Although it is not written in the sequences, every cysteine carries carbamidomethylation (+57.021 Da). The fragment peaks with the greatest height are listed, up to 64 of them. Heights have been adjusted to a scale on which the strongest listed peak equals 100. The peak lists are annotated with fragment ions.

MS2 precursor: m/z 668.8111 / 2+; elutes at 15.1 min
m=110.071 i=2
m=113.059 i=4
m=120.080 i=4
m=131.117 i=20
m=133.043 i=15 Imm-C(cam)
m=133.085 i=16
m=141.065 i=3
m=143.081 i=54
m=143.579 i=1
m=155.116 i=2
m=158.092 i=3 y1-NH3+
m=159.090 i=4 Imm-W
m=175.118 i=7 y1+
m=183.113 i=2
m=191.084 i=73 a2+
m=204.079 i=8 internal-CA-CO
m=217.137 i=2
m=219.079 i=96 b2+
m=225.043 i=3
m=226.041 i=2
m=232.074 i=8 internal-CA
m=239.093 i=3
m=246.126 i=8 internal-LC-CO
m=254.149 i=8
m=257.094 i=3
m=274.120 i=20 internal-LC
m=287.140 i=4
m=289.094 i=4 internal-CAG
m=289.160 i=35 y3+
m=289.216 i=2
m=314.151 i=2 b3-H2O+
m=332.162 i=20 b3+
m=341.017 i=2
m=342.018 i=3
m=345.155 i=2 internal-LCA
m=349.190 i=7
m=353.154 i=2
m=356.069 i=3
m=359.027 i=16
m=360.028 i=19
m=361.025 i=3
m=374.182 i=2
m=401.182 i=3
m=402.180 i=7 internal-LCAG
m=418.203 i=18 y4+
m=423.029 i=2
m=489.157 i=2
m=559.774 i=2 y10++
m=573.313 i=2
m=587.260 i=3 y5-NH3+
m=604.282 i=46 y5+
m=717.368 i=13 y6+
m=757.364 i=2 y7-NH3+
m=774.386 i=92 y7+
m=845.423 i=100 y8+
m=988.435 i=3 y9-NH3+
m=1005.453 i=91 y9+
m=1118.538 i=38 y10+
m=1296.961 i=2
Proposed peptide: SMLCAGLWEGGR 0.99
Modified residues: only the fixed ones
Molecular formula: C56H89N17O17S2
Precursor error: +0.9 ppm
Bonds covered: 9 of 11
Organism: Homo sapiens
Observed mass: 1335.608 Da
Order taken from the database: S1-M2

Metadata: The sample was sourced from Homo sapiens. The fragmentation method was HCD.